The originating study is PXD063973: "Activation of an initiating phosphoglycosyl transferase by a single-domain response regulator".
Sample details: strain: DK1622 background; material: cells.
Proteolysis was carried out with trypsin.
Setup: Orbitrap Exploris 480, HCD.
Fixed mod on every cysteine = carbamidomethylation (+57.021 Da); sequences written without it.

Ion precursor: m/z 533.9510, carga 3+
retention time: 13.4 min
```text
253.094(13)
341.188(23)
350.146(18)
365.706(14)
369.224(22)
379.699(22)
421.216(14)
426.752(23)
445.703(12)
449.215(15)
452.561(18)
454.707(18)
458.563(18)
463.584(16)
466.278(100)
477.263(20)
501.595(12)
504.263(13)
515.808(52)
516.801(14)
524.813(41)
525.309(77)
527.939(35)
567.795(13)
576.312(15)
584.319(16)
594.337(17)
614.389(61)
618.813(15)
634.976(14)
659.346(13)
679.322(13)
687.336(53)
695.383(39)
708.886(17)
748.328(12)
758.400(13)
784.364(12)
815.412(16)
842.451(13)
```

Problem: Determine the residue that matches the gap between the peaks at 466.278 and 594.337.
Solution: The gap equals 128.059 and corresponds to glutamine (Q), which has a residue mass of 128.059.

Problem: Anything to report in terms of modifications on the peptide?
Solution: No, none.

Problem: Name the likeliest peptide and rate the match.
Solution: {"LLHEQHFTQPPPR": "99%"}

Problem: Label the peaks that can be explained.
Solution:
  369.224 y3
  379.699 b6(2+)
  458.563 y11(3+)
  466.278 y4
  527.939 precursor-H2O(3+)
  567.795 b9(2+)
  594.337 y5
  618.813 y10(2+)
  687.336 y11(2+)
  695.383 y6
  758.400 b6
  842.451 y7